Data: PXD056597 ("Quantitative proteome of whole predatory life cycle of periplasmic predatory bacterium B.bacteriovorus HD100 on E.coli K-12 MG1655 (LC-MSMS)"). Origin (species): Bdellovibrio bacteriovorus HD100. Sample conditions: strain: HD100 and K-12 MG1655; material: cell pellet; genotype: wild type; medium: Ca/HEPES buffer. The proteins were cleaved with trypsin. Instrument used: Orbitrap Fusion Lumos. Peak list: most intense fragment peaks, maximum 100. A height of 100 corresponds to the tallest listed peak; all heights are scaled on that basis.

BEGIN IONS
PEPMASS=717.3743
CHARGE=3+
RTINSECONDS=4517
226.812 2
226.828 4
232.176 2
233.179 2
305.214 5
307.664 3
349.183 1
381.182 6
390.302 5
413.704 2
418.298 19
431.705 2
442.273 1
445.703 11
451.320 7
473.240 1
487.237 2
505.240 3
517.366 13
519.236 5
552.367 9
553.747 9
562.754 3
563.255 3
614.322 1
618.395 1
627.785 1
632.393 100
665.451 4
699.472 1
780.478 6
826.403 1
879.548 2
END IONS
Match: (tmtpro)-HDGM(ox)EFSFVDLTK(tmtpro) - almost certain, 99%
Mods: a TMTpro tag on the N-terminus, oxidation on M4 and a TMTpro tag on K13
Calculated mass: 2149.1011 Da
Precursor mass error: -0.0 ppm
Intensity explained: 32%
From protein: Cystathionine gamma-lyase (metB, Q6MGX4)
Residues whose order the peaks leave open: D2-G3
Assigned peaks: 305.214 cleaved tag, 307.664 b3++, 381.182 b4++, 442.273 b1, 445.703 b5++, 451.320 y1, 519.236 b6++, 552.367 y2, 553.747 b7-H2O++, 562.754 b7++, 563.255 b7++ M+1, 614.322 b3, 665.451 y3, 780.478 y4, 826.403 b5-CH4SO, 879.548 y5